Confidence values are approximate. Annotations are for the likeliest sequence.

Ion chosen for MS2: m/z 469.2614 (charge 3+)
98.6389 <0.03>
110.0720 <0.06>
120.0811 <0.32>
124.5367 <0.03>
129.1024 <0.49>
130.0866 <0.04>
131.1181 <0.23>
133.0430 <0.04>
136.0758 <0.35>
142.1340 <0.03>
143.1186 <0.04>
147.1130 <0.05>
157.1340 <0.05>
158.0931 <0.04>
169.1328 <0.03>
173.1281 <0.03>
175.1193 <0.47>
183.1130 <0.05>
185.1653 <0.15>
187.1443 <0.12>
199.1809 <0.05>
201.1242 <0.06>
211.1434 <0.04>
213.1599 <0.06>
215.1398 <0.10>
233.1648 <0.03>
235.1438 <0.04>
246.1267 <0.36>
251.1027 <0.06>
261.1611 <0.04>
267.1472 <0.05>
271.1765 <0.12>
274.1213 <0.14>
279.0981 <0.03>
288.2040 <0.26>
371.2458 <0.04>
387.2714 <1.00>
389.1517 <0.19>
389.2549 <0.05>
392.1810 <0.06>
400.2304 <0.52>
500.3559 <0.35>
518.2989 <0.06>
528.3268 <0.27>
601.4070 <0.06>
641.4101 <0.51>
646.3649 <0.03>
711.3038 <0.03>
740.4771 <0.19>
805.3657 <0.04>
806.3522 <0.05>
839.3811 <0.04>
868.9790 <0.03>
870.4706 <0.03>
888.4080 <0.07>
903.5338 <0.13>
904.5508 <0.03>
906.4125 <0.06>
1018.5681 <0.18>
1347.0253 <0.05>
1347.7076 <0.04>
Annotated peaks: 175.12 is y1 +R | 288.20 is y2 +I | 387.27 is y3 +V | 500.36 is y4 +L | 601.41 is y5 +T | 389.25 is b3 +KFL | 518.30 is b4 +E | 805.37 is b7 +DGD | 906.41 is b8 +T | 158.09 is y1-NH3 | 271.18 is y2-NH3 | 870.47 is y8-H2O | 371.25 is b3-H2O | 888.41 is b8-H2O | 120.08 is immonium F
Rank 1: KFLEDGDTLVIR
How sure: 0.99
Modified residues: none
Formula: C63H104N16O20
Error: +0.8 ppm
Matched intensity: 36%
Bond coverage: 7 of 11
Observed mass: 1404.762 Da
Order taken from the database: K1-L3, D5-D7

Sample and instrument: Species sampled: Verticillium dahliae JR2. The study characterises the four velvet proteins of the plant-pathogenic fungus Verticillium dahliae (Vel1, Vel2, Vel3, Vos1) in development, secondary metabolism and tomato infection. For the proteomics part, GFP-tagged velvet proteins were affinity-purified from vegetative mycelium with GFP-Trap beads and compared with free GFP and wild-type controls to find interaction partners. Sample details: strain: JR2; material: mycelium; medium: potato dextrose medium; time: 72 h growth; extract: GFP-Trap affinity pull-down. The proteins were cleaved with trypsin. Instrument = Q Exactive HF. Peaks come from MaxQuant's processed lists, in which most multiply charged fragments are given as 1+.